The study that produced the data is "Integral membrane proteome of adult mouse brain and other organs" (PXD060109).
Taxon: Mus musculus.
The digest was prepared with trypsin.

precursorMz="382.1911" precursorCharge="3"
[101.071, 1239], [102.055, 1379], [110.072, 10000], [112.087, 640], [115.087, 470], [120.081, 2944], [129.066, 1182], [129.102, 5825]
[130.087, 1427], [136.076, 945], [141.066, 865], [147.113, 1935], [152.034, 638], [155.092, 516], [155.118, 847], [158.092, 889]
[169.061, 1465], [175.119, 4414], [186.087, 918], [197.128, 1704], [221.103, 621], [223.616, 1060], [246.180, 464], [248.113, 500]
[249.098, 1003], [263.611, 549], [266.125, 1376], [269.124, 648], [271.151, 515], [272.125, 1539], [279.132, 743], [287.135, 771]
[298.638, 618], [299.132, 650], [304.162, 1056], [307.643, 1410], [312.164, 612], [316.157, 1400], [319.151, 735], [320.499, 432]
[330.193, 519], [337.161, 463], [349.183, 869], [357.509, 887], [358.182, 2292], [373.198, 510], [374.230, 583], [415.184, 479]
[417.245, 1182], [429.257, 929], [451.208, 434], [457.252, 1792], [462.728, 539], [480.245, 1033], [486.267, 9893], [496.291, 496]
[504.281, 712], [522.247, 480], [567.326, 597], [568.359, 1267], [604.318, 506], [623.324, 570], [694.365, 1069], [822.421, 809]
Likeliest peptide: GQHQAHS(-h2o)LER (prob. 90%)
PTMs: dehydration on S7
Calculated monoisotopic mass: 1143.5534 Da
Error: -1.6 ppm
Bonds covered: 8 of 9
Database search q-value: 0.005
Fragment ions: [(101.071, "immonium Q"), (102.055, "immonium E"), (110.072, "immonium H"), (112.087, "immonium R-NH3"), (158.092, "a2"), (169.061, "b2-NH3"), (175.119, "y1"), (186.087, "b2"), (266.125, "int QH"), (287.135, "y2-NH3"), (304.162, "y2"), (312.164, "y5 2+"), (320.499, "y8 3+"), (337.161, "int HQA"), (417.245, "y3"), (451.208, "b4"), (480.245, "y8 2+"), (486.267, "y4"), (522.247, "b5"), (623.324, "y5"), (694.365, "y6"), (822.421, "y7")]